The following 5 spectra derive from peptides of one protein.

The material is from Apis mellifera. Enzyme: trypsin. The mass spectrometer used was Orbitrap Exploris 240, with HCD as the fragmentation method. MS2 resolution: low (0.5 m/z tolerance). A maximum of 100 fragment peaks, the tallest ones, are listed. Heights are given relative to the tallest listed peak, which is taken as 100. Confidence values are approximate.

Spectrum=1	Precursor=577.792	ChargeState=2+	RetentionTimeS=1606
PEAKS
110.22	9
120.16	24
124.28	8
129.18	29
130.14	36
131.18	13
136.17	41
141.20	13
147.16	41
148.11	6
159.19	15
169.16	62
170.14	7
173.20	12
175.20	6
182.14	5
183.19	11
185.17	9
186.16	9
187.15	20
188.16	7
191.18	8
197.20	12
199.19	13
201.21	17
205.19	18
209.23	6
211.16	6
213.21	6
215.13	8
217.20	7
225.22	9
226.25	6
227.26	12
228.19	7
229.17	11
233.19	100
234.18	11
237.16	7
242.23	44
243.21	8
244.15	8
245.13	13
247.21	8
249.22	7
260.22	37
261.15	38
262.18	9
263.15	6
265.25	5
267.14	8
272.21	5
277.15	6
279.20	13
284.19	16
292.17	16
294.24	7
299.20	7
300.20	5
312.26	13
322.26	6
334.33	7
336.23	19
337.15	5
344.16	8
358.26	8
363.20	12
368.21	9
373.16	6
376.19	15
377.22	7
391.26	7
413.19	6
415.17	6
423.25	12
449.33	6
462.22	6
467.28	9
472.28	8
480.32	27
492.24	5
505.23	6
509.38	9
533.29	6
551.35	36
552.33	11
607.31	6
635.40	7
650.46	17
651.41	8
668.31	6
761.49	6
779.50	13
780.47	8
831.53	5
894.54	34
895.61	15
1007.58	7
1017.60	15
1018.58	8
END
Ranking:
  M(ox)LDEVAGYLK	0.99
What each peak is:
m/z 120.16: a1
m/z 129.18: y1-H2O
m/z 130.14: y1-NH3
m/z 136.17: Y immonium
m/z 147.16: y1
m/z 233.19: a2
m/z 242.23: y2-H2O
m/z 260.22: y2
m/z 261.15: b2
m/z 358.26: b3-H2O
m/z 376.19: b3
m/z 423.25: y3
m/z 462.22: y4-H2O
m/z 480.32: y4
m/z 505.23: b4
m/z 551.35: y5
m/z 552.33: y5 isotope
m/z 650.46: y6
m/z 651.41: y6 isotope
m/z 761.49: y7-H2O
m/z 779.50: y7
m/z 780.47: y7 isotope
m/z 894.54: y8
m/z 895.61: y8 isotope
m/z 1007.58: y9

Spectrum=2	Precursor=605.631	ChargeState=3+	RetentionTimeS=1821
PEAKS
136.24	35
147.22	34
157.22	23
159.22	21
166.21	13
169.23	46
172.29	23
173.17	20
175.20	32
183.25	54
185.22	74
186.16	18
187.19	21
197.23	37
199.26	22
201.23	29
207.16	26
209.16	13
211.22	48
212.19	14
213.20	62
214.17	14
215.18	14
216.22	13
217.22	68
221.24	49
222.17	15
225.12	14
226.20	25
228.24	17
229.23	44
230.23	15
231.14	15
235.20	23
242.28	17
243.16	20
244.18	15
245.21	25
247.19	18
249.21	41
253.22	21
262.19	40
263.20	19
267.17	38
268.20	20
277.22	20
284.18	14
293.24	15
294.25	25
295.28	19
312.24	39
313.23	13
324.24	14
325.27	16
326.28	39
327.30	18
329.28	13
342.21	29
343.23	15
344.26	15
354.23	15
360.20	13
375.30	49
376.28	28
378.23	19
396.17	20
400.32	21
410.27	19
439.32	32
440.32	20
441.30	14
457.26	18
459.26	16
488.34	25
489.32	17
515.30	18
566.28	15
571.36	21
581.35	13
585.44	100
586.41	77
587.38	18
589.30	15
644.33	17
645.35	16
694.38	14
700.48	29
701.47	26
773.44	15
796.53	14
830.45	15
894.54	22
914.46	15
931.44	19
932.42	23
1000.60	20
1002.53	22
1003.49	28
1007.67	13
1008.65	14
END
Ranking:
  TFEHEETGAIDPLLDK	0.99
What each peak is:
m/z 147.22: y1
m/z 221.24: a2
m/z 249.21: b2
m/z 262.19: y2
m/z 360.20: b3-H2O
m/z 375.30: y3
m/z 378.23: b3
m/z 488.34: y4
m/z 515.30: b4
m/z 585.44: y5
m/z 644.33: b5
m/z 700.48: y6
m/z 773.44: b6
m/z 796.53: y7-NH3
m/z 931.44: b8
m/z 1002.53: b9

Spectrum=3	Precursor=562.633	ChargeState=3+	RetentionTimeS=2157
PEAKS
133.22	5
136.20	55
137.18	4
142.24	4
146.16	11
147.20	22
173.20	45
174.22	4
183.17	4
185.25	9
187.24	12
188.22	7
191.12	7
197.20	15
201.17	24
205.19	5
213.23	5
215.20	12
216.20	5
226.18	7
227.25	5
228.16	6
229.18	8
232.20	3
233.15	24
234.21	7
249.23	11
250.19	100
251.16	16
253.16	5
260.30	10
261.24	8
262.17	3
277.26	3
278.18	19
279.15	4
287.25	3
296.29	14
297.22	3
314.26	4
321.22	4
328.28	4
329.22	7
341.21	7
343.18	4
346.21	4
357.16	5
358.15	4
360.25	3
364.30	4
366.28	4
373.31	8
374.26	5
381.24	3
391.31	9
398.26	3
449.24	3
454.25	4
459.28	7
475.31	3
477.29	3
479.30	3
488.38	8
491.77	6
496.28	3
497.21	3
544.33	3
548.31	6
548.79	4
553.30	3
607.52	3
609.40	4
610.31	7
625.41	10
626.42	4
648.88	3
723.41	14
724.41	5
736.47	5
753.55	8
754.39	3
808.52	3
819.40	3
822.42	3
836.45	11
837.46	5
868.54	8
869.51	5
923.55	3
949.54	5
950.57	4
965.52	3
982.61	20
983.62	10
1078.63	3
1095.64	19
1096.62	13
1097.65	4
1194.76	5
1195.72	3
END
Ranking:
  NYITVLNDQHDLLK	0.99
What each peak is:
m/z 136.20: Y immonium
m/z 147.20: y1
m/z 187.24: y3 2+
m/z 250.19: a2
m/z 260.30: y2
m/z 278.18: b2
m/z 296.29: b5 2+
m/z 391.31: b3
m/z 475.31: b4-NH3
m/z 488.38: y4
m/z 625.41: y5
m/z 626.42: y5 isotope
m/z 736.47: y6-NH3
m/z 753.55: y6
m/z 754.39: y6 isotope
m/z 868.54: y7
m/z 869.51: y7 isotope
m/z 982.61: y8
m/z 983.62: y8 isotope
m/z 1095.64: y9
m/z 1096.62: y9 isotope
m/z 1194.76: y10
m/z 1195.72: y10 isotope

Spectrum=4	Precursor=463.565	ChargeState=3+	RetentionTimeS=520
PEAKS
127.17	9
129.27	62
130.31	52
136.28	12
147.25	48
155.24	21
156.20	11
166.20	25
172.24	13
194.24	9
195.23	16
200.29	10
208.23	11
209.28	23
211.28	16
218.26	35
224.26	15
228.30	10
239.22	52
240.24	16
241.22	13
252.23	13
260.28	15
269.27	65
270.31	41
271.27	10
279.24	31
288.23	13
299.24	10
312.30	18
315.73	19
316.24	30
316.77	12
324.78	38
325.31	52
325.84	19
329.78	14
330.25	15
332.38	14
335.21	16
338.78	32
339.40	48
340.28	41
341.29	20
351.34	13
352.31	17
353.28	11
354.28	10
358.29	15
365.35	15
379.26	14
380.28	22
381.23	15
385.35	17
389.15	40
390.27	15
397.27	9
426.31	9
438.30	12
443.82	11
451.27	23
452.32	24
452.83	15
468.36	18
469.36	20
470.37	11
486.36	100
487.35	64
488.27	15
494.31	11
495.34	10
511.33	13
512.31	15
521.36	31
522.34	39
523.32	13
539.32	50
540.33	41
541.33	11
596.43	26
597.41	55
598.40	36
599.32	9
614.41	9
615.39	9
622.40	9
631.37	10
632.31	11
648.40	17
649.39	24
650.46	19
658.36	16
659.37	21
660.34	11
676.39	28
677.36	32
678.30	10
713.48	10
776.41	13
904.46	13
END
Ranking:
  HTWNHVQPGNAK	0.99
What each peak is:
m/z 129.27: y1-H2O
m/z 147.25: y1
m/z 218.26: y2
m/z 239.22: b2
m/z 332.38: y3
m/z 338.78: b5 2+
m/z 389.15: y4
m/z 397.27: a3
m/z 452.32: b7 2+
m/z 468.36: y5-H2O
m/z 469.36: y5-NH3
m/z 486.36: y5
m/z 521.36: b4-H2O
m/z 522.34: b4-NH3
m/z 523.32: b4-NH3 isotope
m/z 539.32: b4
m/z 614.41: y6
m/z 658.36: b5-H2O
m/z 659.37: b5-NH3
m/z 660.34: b5-NH3 isotope
m/z 676.39: b5
m/z 713.48: y7

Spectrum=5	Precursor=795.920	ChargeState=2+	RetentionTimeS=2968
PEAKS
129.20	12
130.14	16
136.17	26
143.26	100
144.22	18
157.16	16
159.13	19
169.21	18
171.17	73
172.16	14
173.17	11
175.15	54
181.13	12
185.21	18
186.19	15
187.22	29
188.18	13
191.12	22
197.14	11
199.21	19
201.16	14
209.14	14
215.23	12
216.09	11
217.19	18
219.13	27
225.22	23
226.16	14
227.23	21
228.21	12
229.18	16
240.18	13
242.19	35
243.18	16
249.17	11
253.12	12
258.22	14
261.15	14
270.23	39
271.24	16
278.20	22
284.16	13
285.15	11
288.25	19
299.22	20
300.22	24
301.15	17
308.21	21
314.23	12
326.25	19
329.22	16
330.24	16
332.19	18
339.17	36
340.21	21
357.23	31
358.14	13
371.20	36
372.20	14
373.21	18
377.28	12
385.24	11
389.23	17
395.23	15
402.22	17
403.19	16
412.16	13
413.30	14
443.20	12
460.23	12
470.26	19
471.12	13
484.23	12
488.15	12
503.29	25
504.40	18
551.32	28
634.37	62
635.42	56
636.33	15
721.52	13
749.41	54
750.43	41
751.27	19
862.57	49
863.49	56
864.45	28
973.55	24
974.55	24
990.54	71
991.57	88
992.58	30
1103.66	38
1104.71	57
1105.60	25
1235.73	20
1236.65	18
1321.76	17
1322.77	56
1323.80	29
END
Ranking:
  GIVSMLQLDMTNIR	0.99
What each peak is:
m/z 143.26: a2
m/z 157.16: y1-H2O
m/z 171.17: b2
m/z 175.15: y1
m/z 242.19: a3
m/z 270.23: b3
m/z 288.25: y2
m/z 329.22: a4
m/z 339.17: b4-H2O
m/z 357.23: b4
m/z 385.24: y3-NH3
m/z 402.22: y3
m/z 460.23: a5
m/z 470.26: b5-H2O
m/z 488.15: b5
m/z 503.29: y4
m/z 634.37: y5
m/z 749.41: y6
m/z 862.57: y7
m/z 973.55: y8-NH3
m/z 990.54: y8
m/z 1103.66: y9
m/z 1321.76: y11

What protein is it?
Larval-specific very high density lipoprotein precursor (726182, A0A7M6UWP8).